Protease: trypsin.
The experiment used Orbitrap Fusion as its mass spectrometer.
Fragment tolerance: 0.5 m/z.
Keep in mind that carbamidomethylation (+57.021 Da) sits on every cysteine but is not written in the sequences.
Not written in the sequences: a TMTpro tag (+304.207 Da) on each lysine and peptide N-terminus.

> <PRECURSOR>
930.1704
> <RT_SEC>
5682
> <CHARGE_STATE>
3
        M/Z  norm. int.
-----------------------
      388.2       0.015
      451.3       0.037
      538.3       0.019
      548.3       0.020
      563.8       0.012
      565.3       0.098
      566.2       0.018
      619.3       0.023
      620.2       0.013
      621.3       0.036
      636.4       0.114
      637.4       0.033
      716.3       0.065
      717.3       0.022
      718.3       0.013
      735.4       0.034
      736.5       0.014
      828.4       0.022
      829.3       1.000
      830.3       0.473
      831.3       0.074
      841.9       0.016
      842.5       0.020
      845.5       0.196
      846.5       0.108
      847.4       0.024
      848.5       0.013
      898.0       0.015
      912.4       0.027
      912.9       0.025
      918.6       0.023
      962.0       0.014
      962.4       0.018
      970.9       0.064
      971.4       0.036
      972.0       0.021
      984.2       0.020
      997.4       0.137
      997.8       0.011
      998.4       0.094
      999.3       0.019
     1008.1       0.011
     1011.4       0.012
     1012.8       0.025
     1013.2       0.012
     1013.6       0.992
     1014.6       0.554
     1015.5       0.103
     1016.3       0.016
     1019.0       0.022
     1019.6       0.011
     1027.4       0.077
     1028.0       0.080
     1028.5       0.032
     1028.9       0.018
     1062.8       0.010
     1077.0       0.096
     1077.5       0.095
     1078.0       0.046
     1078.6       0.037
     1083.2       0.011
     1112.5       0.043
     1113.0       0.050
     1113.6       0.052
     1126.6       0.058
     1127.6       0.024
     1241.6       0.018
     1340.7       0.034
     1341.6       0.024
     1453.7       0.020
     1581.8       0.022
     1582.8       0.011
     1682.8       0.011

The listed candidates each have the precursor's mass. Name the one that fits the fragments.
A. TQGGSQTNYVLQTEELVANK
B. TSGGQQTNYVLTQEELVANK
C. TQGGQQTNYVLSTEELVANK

Candidate A. Matched b and y fragment ions: 14 for A, 12 for B and 8 for C.

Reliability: 99%
Marked peaks: 451.3: y1; 548.3: y2-NH3; 565.3: y2; 566.2: y2 iso1; 619.3: y3-NH3; 636.4: y3; 637.4: y3 iso1; 845.5: b6-H2O; 846.5: b6-H2O iso1; 912.9: y13^2; 970.9: b15^2; 1077.0: b17^2; 1112.5: b18^2; 1340.7: b10; 1341.6: b10 iso1; 1453.7: b11; 1581.8: b12; 1582.8: b12 iso1